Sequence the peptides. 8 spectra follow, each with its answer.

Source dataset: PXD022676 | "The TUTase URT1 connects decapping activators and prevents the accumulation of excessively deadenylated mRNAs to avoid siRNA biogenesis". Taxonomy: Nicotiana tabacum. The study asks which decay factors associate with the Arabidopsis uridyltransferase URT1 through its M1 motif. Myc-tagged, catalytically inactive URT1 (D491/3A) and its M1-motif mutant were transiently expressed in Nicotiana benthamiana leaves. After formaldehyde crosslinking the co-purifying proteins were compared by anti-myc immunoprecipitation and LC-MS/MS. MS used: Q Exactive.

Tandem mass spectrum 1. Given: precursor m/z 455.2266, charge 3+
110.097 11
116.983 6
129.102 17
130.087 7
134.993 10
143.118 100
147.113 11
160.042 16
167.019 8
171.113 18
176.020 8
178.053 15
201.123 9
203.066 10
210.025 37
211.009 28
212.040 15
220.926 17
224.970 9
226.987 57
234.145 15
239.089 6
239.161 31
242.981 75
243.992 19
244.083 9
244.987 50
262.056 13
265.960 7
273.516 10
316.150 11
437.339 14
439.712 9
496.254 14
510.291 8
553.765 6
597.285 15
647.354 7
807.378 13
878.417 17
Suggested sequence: GLSDLAC[+57.0215]HYLSK (confidence 99%)
Matched intensity: 35%
Ions assigned:
  147.113 y1
  234.145 y2
  510.291 y4
  647.354 y5
  807.378 y6
  878.417 y7
  439.712 y7²⁺
  496.254 y8²⁺
  553.765 y9²⁺
  597.285 y10²⁺
  171.113 b2
  129.102 y1-H2O
  130.087 y1-NH3
  143.118 a2
  316.150 int(LSD)

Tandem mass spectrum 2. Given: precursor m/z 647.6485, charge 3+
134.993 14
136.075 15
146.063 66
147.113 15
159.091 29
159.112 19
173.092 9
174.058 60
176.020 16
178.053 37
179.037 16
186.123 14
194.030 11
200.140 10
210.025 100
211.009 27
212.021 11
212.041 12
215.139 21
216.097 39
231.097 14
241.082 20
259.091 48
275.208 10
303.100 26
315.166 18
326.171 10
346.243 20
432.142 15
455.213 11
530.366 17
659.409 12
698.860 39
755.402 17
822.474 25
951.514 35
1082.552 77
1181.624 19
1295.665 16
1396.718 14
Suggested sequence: [+42.0106]-MEEITNVMEYEAIAKK (confidence 99%)
Matched intensity: 67%
Ions assigned:
  147.113 y1
  275.208 y2
  346.243 y3
  530.366 y5
  659.409 y6
  822.474 y7
  951.514 y8
  1082.552 y9
  1181.624 y10
  1295.665 y11
  1396.718 y12
  698.860 y12²⁺
  755.402 y13²⁺
  174.058 b1
  303.100 b2
  432.142 b3
  146.063 a1
  200.140 int(AK)
  215.139 int(IT)
  216.097 int(TN)
  231.097 int(EE-CO)
  241.082 int(EE-H2O)
  259.091 int(EE)
  315.166 int(TNV)
  136.075 Y immonium

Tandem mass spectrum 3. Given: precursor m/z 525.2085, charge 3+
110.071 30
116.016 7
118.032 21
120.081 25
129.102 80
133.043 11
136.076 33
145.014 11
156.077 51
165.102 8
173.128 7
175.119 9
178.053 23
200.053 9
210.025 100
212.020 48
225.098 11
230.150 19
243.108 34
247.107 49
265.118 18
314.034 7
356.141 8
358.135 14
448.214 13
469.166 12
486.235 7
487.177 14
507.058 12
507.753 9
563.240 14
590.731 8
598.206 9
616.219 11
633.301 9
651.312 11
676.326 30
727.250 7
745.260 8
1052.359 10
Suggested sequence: EYTKFC[+57.0215]EEEDSH (confidence 99%)
Matched intensity: 39%
Ions assigned:
  156.077 y1
  243.108 y2
  358.135 y3
  487.177 y4
  616.219 y5
  745.260 y6
  1052.359 y8
  590.731 y9²⁺
  225.098 y2-H2O
  469.166 y4-H2O
  598.206 y5-H2O
  727.250 y6-H2O
  651.312 b5-H2O
  265.118 a2
  110.071 H immonium
  120.081 F immonium
  133.043 C(cam) immonium
  136.076 Y immonium

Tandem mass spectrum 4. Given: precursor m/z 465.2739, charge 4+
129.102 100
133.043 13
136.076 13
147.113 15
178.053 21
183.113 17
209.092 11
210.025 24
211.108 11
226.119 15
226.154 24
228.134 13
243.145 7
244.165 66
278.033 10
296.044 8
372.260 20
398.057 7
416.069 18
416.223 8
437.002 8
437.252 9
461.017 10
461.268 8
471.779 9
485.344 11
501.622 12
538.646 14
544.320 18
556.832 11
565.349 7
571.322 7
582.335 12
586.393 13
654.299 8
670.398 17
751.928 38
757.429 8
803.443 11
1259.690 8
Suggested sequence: LNKYGRPLLGC[+57.0215]TIKPK (confidence 99%)
Matched intensity: 72%
Ions assigned:
  147.113 y1
  244.165 y2
  372.260 y3
  485.344 y4
  586.393 y5
  803.443 y7
  670.398 y12²⁺
  751.928 y13²⁺
  501.622 y13³⁺
  544.320 y14³⁺
  582.335 y15³⁺
  437.002 y15⁴⁺
  228.134 b2
  471.779 b8²⁺
  556.832 b10²⁺
  571.322 b15³⁺
  129.102 y1-H2O
  226.154 y2-H2O
  211.108 b2-NH3
  461.017 parent-NH3⁴⁺
  243.145 int(NK)
  133.043 C(cam) immonium
  136.076 Y immonium
  437.252 y15⁴⁺ M+1
  461.268 parent-NH3⁴⁺ M+1

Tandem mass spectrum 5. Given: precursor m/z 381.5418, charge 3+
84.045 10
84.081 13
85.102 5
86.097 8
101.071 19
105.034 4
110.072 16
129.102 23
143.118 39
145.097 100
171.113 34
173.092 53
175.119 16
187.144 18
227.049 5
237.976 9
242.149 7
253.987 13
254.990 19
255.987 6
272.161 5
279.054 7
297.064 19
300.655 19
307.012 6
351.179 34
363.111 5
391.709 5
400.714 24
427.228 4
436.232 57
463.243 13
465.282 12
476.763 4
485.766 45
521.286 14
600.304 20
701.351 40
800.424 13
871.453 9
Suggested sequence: TAVAVTHC[+57.0215]KR (confidence 99%)
Matched intensity: 76%
Ions assigned:
  175.119 y1
  463.243 y3
  600.304 y4
  300.655 y4²⁺
  701.351 y5
  351.179 y5²⁺
  800.424 y6
  400.714 y6²⁺
  871.453 y7
  436.232 y7²⁺
  485.766 y8²⁺
  521.286 y9²⁺
  173.092 b2
  272.161 b3
  391.709 y6-H2O²⁺
  427.228 y7-H2O²⁺
  476.763 y8-H2O²⁺
  145.097 a2
  143.118 int(AV-CO)
  171.113 int(AV)
  242.149 int(AVA)
  84.081 K-NH3 immonium
  110.072 H immonium

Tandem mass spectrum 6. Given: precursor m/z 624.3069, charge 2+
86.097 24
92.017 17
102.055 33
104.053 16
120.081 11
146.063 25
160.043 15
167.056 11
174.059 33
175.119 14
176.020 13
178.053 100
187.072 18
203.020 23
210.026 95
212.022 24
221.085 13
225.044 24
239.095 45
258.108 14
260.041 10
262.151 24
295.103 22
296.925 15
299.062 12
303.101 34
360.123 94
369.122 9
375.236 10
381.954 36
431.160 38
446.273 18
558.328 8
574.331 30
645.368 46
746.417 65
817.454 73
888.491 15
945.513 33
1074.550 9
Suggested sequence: [+42.0106]-MEGAATAQAISR (confidence 99%)
Matched intensity: 57%
Ions assigned:
  175.119 y1
  262.151 y2
  375.236 y3
  446.273 y4
  574.331 y5
  645.368 y6
  746.417 y7
  817.454 y8
  888.491 y9
  945.513 y10
  1074.550 y11
  174.059 b1
  303.101 b2
  360.123 b3
  431.160 b4
  146.063 a1
  187.072 int(EG)
  258.108 int(EGA)
  86.097 L/I immonium
  102.055 E immonium
  104.053 M immonium

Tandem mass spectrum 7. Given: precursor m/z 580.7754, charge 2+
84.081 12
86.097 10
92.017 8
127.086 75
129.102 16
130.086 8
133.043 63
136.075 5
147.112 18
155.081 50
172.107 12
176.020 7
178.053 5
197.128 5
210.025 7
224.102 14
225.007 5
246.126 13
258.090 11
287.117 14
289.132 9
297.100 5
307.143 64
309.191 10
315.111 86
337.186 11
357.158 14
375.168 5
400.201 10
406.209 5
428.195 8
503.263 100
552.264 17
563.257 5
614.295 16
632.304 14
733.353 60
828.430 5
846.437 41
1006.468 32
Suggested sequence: GPC[+57.0215]LTEPVC[+57.0215]K (confidence 99%)
Matched intensity: 88%
Ions assigned:
  147.112 y1
  307.143 y2
  406.209 y3
  503.263 y4
  632.304 y5
  733.353 y6
  846.437 y7
  1006.468 y8
  552.264 y9²⁺
  155.081 b2
  315.111 b3
  428.195 b4
  129.102 y1-H2O
  130.086 y1-NH3
  289.132 y2-H2O
  614.295 y5-H2O
  828.430 y7-H2O
  297.100 b3-H2O
  127.086 a2
  287.117 a3
  400.201 a4
  197.128 int(PV)
  258.090 int(PC[+57.0215])
  357.158 int(PVC[+57.0215])
  375.168 int(C[+57.0215]LT)
  84.081 K-NH3 immonium
  86.097 L/I immonium
  133.043 C(cam) immonium

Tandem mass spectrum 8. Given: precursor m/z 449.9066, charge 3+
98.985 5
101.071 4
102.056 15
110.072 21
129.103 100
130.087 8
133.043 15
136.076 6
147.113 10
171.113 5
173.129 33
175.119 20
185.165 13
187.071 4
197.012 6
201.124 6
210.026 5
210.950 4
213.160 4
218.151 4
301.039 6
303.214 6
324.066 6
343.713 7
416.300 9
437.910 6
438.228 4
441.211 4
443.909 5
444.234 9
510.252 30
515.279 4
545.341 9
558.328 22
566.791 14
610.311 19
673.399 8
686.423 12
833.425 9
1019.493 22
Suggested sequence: KSIGEC[+57.0215]QELKR (confidence 99%)
Matched intensity: 40%
Ions assigned:
  175.119 y1
  303.214 y2
  416.300 y3
  545.341 y4
  673.399 y5
  833.425 y6
  1019.493 y8
  510.252 y8²⁺
  566.791 y9²⁺
  610.311 y10²⁺
  515.279 b5
  443.909 parent-H2O³⁺
  444.234 parent-NH3³⁺
  101.071 Q immonium
  102.056 E immonium
  133.043 C(cam) immonium